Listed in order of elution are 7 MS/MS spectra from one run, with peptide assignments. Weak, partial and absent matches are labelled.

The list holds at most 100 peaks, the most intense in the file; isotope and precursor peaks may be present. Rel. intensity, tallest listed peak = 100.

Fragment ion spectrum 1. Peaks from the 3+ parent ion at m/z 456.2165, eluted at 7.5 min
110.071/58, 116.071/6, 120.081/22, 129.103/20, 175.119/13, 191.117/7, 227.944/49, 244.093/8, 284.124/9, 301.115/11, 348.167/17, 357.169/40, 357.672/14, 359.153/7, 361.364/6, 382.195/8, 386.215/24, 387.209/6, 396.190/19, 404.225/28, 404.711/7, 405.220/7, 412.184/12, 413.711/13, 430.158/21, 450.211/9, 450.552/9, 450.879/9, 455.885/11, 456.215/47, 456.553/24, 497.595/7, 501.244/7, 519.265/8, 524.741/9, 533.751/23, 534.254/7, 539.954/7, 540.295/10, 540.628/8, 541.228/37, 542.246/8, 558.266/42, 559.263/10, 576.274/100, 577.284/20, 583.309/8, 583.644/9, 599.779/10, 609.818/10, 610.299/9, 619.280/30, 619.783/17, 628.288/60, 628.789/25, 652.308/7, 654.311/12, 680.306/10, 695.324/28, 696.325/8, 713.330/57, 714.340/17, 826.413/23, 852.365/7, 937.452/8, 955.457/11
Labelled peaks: nothing assigned
Best candidate: no confident match

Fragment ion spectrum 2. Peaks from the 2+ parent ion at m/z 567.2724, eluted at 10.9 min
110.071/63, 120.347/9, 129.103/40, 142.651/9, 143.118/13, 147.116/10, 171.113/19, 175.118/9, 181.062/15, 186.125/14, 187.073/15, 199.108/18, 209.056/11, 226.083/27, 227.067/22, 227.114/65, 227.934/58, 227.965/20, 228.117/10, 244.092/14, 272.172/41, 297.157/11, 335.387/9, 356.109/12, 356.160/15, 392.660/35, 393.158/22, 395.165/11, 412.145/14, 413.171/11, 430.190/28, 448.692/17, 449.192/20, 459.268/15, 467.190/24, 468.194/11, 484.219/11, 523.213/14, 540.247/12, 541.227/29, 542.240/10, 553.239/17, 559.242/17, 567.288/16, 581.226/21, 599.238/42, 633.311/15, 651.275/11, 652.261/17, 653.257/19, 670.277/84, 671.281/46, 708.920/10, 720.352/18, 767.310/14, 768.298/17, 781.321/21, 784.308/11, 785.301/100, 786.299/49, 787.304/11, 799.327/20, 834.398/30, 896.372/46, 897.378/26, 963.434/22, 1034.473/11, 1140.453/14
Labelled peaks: a2 143.118; b2 171.113; y1 175.118; y5 459.268; y6 633.311; y7 720.352; b8-H2O 799.327; y8 834.398; y9 963.434; y10 1034.473
Best candidate: VAENSC(+71.04)AAAAR (0.40)

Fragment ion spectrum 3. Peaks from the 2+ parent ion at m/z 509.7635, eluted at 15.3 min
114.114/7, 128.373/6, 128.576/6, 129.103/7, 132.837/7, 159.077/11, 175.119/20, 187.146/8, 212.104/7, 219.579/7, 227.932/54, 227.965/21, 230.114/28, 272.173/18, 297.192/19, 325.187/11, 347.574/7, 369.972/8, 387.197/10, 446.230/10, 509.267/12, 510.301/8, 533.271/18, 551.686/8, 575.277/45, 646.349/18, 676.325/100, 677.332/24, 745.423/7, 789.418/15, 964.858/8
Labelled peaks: internal GT 159.077; y1 175.119; b3-H2O 212.104; b3 230.114; b4-H2O 325.187; y3 387.197; y5 575.277; y6 676.325; y6 13C 677.332; y7 789.418
Best candidate: AGTITSTPN(+0.98)R (0.98)
Modified residues: deamidation on N9
Protein match: Protein phosphatase 1H (Ppm1h, Q3UYC0)

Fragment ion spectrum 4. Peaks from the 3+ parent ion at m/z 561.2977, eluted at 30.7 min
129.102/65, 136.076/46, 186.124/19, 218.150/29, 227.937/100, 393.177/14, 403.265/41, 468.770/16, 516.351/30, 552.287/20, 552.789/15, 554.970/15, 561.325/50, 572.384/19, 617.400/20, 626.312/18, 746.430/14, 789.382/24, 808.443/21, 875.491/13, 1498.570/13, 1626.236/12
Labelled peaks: y1-H2O 129.102; Y immonium 136.076; internal GK 186.124; y2 218.150; y4 403.265; y5 516.351; p-H2O 3+ 554.970; y6 617.400; b6-NH3 626.312; y7 746.430; b7-NH3 789.382; y8 875.491
Best candidate: QASLKDYEETIGKAK via the M+1 peak (0.85)
Modified residues: none
Protein match: Alpha-aminoadipic semialdehyde dehydrogenase (Aldh7a1, Q9DBF1)

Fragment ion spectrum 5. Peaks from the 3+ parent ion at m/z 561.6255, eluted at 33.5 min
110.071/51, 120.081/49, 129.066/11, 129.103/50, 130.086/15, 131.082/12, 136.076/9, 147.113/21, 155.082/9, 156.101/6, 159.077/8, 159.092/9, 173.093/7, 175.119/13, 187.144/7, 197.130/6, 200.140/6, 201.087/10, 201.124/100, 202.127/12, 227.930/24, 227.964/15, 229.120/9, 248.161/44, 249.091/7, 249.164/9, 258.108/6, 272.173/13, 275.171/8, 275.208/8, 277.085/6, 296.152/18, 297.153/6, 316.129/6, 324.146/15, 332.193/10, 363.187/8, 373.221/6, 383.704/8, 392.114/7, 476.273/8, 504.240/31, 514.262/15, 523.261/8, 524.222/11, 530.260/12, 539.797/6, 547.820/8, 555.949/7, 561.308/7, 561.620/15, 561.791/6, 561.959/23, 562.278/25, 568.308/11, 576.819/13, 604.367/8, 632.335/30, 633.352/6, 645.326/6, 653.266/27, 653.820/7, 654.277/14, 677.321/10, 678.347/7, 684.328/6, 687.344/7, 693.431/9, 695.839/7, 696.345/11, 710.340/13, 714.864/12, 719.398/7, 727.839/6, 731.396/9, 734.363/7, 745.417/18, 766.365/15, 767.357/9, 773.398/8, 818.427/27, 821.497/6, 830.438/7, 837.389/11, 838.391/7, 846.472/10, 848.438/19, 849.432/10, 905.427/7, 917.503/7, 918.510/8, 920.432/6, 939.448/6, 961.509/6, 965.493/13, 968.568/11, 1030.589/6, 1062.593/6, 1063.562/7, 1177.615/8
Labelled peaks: H immonium 110.071; y1-H2O 129.103; y1-NH3 130.086; y1 147.113; W immonium 159.092; y2-H2O 200.140; y2-NH3 201.124; y2-NH3 13C 202.127; a2 296.152; a2 13C 297.153; b2 324.146; y3 332.193; y5 504.240; b4 524.222; p-NH3 3+ 555.949; p 3+ 561.620; p 3+ 13C 561.959; y6 632.335; b5 653.266; y7 745.417; y14 2+ 773.398; b7 837.389; b7 13C 838.391; y8 846.472; y9 917.503; b8-H2O 920.432; y10 1030.589
Best candidate: HWEAELATLKGN(+0.98)NAK (0.75); HWEAELATLKGNN(+0.98)AK (0.10)

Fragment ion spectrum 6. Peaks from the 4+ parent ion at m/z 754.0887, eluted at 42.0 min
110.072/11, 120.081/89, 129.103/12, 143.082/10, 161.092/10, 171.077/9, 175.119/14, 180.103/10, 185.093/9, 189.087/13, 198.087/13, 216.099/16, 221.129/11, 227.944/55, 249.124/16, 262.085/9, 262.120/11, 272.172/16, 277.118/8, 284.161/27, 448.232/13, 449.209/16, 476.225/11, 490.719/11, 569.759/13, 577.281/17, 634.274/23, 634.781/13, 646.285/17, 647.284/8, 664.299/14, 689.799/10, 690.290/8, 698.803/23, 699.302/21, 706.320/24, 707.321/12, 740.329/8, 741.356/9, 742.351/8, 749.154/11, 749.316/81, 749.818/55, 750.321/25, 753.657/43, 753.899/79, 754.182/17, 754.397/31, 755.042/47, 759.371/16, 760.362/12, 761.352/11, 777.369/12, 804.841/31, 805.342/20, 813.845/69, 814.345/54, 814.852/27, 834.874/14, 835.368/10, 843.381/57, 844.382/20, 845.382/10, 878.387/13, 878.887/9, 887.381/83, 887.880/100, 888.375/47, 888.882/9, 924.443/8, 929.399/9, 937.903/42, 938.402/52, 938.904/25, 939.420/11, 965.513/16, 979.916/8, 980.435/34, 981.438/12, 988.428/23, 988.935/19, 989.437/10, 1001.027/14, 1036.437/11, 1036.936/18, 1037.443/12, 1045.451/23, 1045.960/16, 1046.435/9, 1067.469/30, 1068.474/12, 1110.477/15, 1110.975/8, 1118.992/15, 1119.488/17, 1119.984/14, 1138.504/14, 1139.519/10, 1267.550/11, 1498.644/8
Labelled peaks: H immonium 110.072; F immonium 120.081; a2 161.092; b2-H2O 171.077; y1 175.119; b2 189.087; internal NT-H2O 198.087; internal NT 216.099; internal TF-CO 221.129; internal TF 249.124; internal M(+15.99)N 262.085; internal FN 262.120; internal FE 277.118; b3-H2O 284.161; y3 448.232; b4 449.209; y7 2+ 490.719; y9 2+ 569.759; y4 577.281; y10 2+ 634.274; y10 2+ 13C 634.781; b6-H2O 646.285; b6-H2O 13C 647.284; b6 664.299; y11-H2O 2+ 689.799; y11-NH3 2+ 690.290; y11 2+ 698.803; y11 2+ 13C 699.302; y5 706.320; y5 13C 707.321; y12-H2O 2+ 740.329; y12 2+ 749.316; y12 2+ 13C 749.818; y12 2+ 13C2 750.321; b7-H2O 759.371; b7-NH3 760.362; b7 777.369; y13-H2O 2+ 804.841; y13-H2O 2+ 13C 805.342; y13 2+ 813.845; y13 2+ 13C 814.345; y13 2+ 13C2 814.852; y6 843.381; y6 13C 844.382; y6 13C2 845.382; y14-H2O 2+ 878.387; y14-H2O 2+ 13C 878.887; y14 2+ 887.381; y14 2+ 13C 887.880; y14 2+ 13C2 888.375; y14 2+ 13C3 888.882; b8 924.443; y15-NH3 2+ 929.399; y15 2+ 937.903; y15 2+ 13C 938.402; y15 2+ 13C2 938.904; y16-NH3 2+ 979.916; y7 980.435; y7 13C 981.438; y16 2+ 988.428; y16 2+ 13C 988.935; y16 2+ 13C2 989.437; y17-H2O 2+ 1036.437; y17-NH3 2+ 1036.936; y17-NH3 2+ 13C 1037.443; y17 2+ 1045.451; y17 2+ 13C 1045.960; y8 1067.469; y8 13C 1068.474; y18-NH3 2+ 1110.477; y18-NH3 2+ 13C 1110.975; y18 2+ 1118.992; y18 2+ 13C 1119.488; y18 2+ 13C2 1119.984; y9 1138.504; y10 1267.550
Best candidate: STLM(+15.99)NTLFNTTFETEEASHHEEC(+71.04)VR (0.75)

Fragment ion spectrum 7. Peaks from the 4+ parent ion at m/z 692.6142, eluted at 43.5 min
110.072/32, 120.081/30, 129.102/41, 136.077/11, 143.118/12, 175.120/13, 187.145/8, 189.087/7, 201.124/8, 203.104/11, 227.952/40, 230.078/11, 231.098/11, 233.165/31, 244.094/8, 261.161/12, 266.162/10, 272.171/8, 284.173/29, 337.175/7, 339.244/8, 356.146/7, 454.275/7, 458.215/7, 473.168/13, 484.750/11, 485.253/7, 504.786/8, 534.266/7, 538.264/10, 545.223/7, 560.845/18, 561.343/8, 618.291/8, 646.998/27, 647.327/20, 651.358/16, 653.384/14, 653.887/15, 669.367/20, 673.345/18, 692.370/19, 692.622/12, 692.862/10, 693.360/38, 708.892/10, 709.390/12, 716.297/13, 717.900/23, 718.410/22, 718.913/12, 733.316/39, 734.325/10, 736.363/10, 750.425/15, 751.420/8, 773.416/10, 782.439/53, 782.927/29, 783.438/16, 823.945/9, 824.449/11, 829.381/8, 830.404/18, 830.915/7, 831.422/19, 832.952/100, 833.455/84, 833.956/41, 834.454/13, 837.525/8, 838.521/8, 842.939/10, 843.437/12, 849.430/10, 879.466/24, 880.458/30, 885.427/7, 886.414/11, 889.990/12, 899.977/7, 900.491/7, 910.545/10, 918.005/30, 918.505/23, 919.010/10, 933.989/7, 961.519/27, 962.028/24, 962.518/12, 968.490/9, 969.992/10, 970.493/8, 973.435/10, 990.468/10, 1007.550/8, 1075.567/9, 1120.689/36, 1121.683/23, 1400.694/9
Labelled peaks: H immonium 110.072; F immonium 120.081; y1-H2O 129.102; internal LS 201.124; internal TE-CO 203.104; internal NN(+0.98) 230.078; internal TE 231.098; a2 233.165; internal EN 244.094; b2 261.161; y2-H2O 266.162; y2 284.173; y4 454.275; y10 2+ 560.845; y10 2+ 13C 561.343; b6 618.291; y6-H2O 651.358; y12 2+ 653.384; y12 2+ 13C 653.887; y6 669.367; y13-H2O 2+ 708.892; y13-NH3 2+ 709.390; b7-NH3 716.297; y13 2+ 717.900; b7 733.316; b7 13C 734.325; y14-H2O 2+ 773.416; y7 782.439; y7 13C 783.438; y15-H2O 2+ 823.945; y15-NH3 2+ 824.449; b8-NH3 829.381; y15 2+ 832.952; y15 2+ 13C 833.455; y15 2+ 13C2 833.956; y15 2+ 13C3 834.454; y8 910.545; y17 2+ 918.005; y17 2+ 13C 918.505; y17 2+ 13C2 919.010; y18 2+ 961.519; y18 2+ 13C 962.028; b10-NH3 973.435; b10 990.468; y20 2+ 1075.567; y10 1120.689; y10 13C 1121.683
Best candidate: IFNN(+0.98)GADLSGITEENAPLKLSQAVHK (0.80); IFN(+0.98)NGADLSGITEENAPLKLSQAVHK (0.15)

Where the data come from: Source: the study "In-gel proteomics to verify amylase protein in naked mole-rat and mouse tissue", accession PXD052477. Species listed for the study: Mus musculus and Heterocephalus glaber. The sample: extract: in-gel tryptic digest. Digest: trypsin. The instrument in this experiment was Orbitrap Exploris 480; ions were fragmented by HCD.